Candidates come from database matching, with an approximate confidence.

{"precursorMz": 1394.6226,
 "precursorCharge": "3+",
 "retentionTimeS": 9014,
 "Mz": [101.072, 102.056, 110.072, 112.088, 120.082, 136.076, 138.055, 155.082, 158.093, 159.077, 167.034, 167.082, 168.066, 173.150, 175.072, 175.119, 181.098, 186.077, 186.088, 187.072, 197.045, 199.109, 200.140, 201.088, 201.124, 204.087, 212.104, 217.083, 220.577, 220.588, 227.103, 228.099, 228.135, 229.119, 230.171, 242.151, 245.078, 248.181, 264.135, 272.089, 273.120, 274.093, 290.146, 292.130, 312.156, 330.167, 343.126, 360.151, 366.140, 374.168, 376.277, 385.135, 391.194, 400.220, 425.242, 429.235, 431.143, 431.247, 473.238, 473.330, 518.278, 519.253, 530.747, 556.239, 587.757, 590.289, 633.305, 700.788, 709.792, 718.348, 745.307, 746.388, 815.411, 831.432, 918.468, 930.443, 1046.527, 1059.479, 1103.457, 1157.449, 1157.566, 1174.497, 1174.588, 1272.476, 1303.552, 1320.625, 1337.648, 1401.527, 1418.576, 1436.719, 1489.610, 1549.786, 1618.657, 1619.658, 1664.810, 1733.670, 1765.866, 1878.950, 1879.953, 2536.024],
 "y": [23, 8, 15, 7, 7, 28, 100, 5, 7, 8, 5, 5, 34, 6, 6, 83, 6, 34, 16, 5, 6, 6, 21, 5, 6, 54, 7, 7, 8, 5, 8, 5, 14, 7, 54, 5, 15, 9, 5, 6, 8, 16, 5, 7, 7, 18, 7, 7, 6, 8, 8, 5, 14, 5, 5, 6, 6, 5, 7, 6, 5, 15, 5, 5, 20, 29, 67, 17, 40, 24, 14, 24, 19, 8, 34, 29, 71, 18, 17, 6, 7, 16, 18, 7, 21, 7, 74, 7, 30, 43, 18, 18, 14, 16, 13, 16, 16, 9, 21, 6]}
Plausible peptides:
1) [TMT6plex]-GGSSDLS[Phospho]DEDEDAEDSSANIITDLVYQGASLQAQTDR (99%)
Chemical formula: C164[13C]4H267N45[15N]O76P
Precursor mass error: +4.2 ppm
Intensity explained: 68%
Cleavages seen: 23 of 36
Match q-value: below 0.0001
Source protein: Neurogenic locus notch homolog protein 2 (Notch2, O35516)
Residues: 1840-1876
Order taken from the database: G1-S3, S7-E9, D12-I20, G28-A29
Ions assigned: y(1) 175.12; y(2) 290.15; y(3) 391.19; y(4) 519.25; y(5) 590.29; y(6) 718.35; y(7) 831.43; y(8) 918.47; y(10) 1046.53; y(11) 1174.59; y(12) 1337.65; y(13) 1436.72; y(14) 1549.79; y(15) 1664.81; y(16) 1765.87; y(17) 1878.95; b(3) 431.25; b(4) 518.28; b(5) 633.31; b(6) 746.39; b(9) 1157.45; b(10) 1272.48; b(11) 1401.53; y(1)-NH3 158.09; y(2)-NH3 273.12; y(3)-NH3 374.17; y(11)-NH3 1157.57; y(12)-NH3 1320.63; b(7)-H3PO4 815.41; b(8)-H3PO4 930.44; b(9)-H3PO4 1059.48; b(10)-H3PO4 1174.50; b(11)-H3PO4 1303.55; b(12)-H3PO4 1418.58; b(13)-H3PO4 1489.61; b(14)-H3PO4 1618.66; b(15)-H3PO4 1733.67; internal-SA 159.08; internal-SS 175.07; internal-AN 186.09; internal-DA 187.07; internal-NI-CO 200.14; internal-AE 201.09; internal-SL 201.12; internal-TD 217.08; internal-NI 228.14; internal-DL 229.12; internal-LQ 242.15; internal-DE 245.08; internal-YQ-CO 264.14; internal-YQ 292.13; internal-ITD-H2O 312.16; internal-ITD 330.17; internal-SSAN 360.15; internal-ASLQ 400.22; internal-TDLV 429.24; internal-DEDA 431.14; immonium Q 101.07; immonium E 102.06; immonium R-NH3 112.09; immonium Y 136.08; whole tag 230.17; b(14)-H3PO4 isotope 1619.66

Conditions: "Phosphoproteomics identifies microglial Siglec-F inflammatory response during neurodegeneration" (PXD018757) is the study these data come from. Sample source (organism): Mus musculus. Urea lysis, trypsin digestion, TMT 6/10-plex labelling, pTyr IP plus IMAC, pSer/pThr motif IP, high-pH fractionation, Fe-NTA; nanoLC-MS/MS on Q Exactive Plus/HF-X Orbitrap, HCD. Sample conditions: method: TMT labelled, phosphopeptide enrichment, LC-MS/MS. The enzyme used for digestion was trypsin. Note that fragmentation was by HCD.